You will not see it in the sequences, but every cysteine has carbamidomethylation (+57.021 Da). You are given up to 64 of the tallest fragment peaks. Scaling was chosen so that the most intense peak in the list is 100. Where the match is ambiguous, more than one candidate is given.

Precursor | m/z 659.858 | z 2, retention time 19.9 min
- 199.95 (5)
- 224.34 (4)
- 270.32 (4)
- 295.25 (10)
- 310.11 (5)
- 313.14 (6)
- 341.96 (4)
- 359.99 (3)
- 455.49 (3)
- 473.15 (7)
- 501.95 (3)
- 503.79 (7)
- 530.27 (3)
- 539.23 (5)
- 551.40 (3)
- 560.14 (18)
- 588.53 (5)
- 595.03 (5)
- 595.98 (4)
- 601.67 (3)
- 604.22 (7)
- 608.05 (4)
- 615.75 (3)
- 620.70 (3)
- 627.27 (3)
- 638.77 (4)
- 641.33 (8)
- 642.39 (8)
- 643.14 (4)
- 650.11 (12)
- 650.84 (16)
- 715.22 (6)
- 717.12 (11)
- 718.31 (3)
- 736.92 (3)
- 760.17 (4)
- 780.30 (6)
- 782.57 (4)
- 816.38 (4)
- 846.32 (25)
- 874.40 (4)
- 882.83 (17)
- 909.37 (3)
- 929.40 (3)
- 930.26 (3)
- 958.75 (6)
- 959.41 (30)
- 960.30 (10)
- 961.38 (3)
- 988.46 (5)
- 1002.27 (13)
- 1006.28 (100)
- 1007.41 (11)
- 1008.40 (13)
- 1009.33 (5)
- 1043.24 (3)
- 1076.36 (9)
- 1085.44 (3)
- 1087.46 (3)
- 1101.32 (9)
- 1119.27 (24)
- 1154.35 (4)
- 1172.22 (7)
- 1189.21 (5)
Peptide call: SGSKIEITADVAK, high; or AKLPEGFQTAEK, very low
The evidence is split between these peptides.
Modified residues: none
Calculated monoisotopic mass: 1317.7140 Da
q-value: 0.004
From protein: Ornithine carbamoyltransferase (C8U37_11383, A0A2T5IIQ2)
Species: Trichococcus patagoniensis
Residues whose order the peaks leave open: S1-S3, A9-D10, A12-K13
Peak annotations (best match):
199.95,y2-H2O
341.96,b4-H2O
359.99,b4
473.15,b5
604.22,y6
650.84,precursor-H2O 2+
715.22,b7
717.12,y7
718.31,y7 isotope
816.38,b8
846.32,y8
959.41,y9
960.30,y9 isotope
1002.27,b10
1087.46,y10
1101.32,b11

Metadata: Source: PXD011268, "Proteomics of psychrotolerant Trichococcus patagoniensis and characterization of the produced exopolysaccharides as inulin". Species: Trichococcus patagoniensis. Experimental condition: strain: DSM 18806T; material: cells; treatment: growth at 30 °C; extract: French press lysate, in-gel tryptic digest; fraction: gel slice c. Proteolysis was carried out with trypsin. MS/MS on LTQ Orbitrap, fragmentation by CID. Low-resolution MS/MS; allow 0.5 m/z on fragment masses.